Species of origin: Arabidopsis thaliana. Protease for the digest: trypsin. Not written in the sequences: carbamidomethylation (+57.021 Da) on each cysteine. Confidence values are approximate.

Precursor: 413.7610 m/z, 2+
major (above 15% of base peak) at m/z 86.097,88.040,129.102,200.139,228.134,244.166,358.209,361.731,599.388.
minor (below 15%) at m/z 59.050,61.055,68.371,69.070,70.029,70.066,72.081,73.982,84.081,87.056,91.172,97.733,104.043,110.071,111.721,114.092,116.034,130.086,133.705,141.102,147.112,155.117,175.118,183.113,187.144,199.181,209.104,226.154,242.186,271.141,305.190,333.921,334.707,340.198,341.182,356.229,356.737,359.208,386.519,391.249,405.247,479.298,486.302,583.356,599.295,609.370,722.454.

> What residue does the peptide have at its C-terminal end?
That is lysine (K).

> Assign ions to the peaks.
a2: 200.139
immonium L/I: 86.097
y5: 599.388
b2: 228.134
y1-H2O: 129.102
y3: 358.209
y2: 244.166
y4: 486.302
immonium K-NH3: 84.081
int IKN: 356.229
immonium P: 70.066
int IK: 242.186
y6²⁺: 356.737
prec-NH3²⁺: 405.247
b4-H2O²⁺: 226.154
a1: 87.056
y1: 147.112
y3-NH3: 341.182
b5: 583.356
y1-NH3: 130.086
y3-H2O: 340.198

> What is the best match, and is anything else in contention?
1. NIIKNPK | very strong, 99%

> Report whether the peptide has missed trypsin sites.
1, C-terminal to K4.